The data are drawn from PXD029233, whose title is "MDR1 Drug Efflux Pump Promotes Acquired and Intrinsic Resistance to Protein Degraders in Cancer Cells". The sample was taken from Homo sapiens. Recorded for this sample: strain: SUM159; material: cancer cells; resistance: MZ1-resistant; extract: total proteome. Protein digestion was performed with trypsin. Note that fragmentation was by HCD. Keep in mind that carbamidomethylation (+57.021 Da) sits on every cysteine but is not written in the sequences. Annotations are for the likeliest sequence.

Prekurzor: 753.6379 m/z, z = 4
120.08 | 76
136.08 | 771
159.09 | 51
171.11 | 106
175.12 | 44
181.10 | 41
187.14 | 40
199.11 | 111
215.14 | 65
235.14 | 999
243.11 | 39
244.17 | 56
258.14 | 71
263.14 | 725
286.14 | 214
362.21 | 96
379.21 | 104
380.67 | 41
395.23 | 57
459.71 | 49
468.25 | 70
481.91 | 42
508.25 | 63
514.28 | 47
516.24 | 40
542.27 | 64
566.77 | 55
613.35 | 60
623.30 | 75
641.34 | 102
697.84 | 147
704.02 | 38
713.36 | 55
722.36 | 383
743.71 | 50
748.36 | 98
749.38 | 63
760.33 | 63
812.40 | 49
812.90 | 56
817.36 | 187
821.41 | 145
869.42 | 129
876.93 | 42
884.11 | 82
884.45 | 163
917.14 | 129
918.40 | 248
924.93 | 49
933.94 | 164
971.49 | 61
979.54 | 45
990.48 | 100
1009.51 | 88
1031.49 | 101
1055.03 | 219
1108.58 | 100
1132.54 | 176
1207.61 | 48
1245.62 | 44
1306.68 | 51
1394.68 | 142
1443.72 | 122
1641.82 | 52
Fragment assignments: 175.12 (y1); 379.21 (y3); 508.25 (y4); 760.33 (y6); 380.67 (y6++); 817.36 (y7); 918.40 (y8); 459.71 (y8++); 1031.49 (y9); 516.24 (y9++); 1132.54 (y10); 566.77 (y10++); 1245.62 (y11); 1443.72 (y13); 722.36 (y13++); 481.91 (y13+++); 1641.82 (y15); 821.41 (y15++); 1055.03 (y20++); 749.38 (y21+++); 884.11 (y24+++); 917.14 (y25+++); 971.49 (y26+++); 263.14 (b2); 362.21 (b3); 713.36 (y13-H2O++); 812.40 (y15-H2O++); 812.90 (y15-NH3++); 876.93 (y16-H2O++); 235.14 (a2); 171.11 (internal GI); 181.10 (internal PT-H2O); 187.14 (internal TL-CO); 199.11 (internal PT); 215.14 (internal TL); 468.25 (internal PAGIE); 542.27 (internal YLQH); 120.08 (immonium F); 136.08 (immonium Y); 884.45 (y24+++ isotope)
Leading candidate: VYVYLQHPAGIEPTPTLTLTGHDEFGR
Posterior probability: 0.99
Alternatives: none found
Elemental formula: C138H207N35O41
Mass error: +1.2 ppm
Intensity explained: 75%
Backbone bonds with an ion: 16 of 26
Protein: Integrin alpha-5 (ITGA5, P08648)
Observed mass: 3010.522 Da
Order not fixed by the main ion series: Y4-Q6, P8-E12, P13-T14, P15-T16, H22-D23, F25-G26